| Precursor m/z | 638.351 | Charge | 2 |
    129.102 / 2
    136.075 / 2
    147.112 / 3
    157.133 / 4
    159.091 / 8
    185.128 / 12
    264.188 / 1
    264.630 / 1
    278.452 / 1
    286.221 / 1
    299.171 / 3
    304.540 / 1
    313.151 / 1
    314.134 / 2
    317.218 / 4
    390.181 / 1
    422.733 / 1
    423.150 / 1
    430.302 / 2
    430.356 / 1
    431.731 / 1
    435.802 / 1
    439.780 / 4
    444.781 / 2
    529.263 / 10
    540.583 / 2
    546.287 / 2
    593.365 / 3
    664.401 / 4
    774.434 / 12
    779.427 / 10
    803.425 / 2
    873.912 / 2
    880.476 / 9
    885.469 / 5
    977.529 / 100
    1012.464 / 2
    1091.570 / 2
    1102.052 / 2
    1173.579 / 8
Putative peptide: LANPTDAYLGIK (prob. 99%)
Bonds covered: 9 of 11; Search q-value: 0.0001; Observed mass: 1274.687 Da; Order not shown by the fragments: L1-A2, G10-I11
Ions assigned: y1-H2O = 129.102; imm. Y = 136.075; y1 = 147.112; a2 = 157.133; b2 = 185.128; b3 = 299.171; internal-NPT = 313.151; internal-PTD = 314.134; y3 = 317.218; y4 = 430.302; y10++ = 546.287; y5 = 593.365; y6 = 664.401; y7 = 779.427; y8 = 880.476; y9 = 977.529; y10 = 1091.570

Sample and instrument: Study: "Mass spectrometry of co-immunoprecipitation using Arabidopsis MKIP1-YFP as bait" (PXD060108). Species: Arabidopsis thaliana. The sample: strain: Col-0; extract: anti-YFP co-immunoprecipitate. The proteins had been digested by trypsin. Run on Q Exactive. Note that fragments of known charge are reported as if singly charged.